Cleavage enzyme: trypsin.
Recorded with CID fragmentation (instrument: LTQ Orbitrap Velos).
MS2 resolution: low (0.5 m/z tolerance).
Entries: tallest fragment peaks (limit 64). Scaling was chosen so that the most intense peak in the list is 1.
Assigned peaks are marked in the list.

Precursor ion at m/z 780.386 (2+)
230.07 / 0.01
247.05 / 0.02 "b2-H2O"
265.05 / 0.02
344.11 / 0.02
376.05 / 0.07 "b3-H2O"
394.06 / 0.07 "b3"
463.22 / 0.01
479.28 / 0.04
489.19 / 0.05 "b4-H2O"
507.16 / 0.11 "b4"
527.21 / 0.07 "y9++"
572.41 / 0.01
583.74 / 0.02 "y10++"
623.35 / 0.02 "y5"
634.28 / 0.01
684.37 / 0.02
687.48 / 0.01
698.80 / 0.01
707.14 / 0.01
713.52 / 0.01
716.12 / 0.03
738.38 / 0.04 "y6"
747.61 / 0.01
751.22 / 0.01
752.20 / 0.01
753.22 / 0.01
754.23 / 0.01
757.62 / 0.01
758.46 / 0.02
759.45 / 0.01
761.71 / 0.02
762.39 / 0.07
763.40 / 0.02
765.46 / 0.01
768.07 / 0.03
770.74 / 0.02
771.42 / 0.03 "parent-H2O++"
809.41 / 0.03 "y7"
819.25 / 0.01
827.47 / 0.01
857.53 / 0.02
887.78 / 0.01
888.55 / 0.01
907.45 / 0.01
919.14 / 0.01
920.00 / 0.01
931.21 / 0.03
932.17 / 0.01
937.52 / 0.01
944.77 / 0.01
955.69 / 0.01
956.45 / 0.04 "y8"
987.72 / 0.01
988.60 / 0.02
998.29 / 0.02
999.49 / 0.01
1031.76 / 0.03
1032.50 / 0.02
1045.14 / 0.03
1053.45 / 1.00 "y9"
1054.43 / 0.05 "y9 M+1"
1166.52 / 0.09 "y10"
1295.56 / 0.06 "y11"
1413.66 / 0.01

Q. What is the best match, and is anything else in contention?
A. YTELPFADEYALK - 0.99

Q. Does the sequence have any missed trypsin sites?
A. No.

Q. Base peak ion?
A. The peak at m/z 1053.45 is assigned to y9, which represents the last 9 residues (PFADEYALK), charge 1+.

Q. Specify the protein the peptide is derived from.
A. Cathepsin S (CTSS, A0A0B8S098), residues 227 to 239.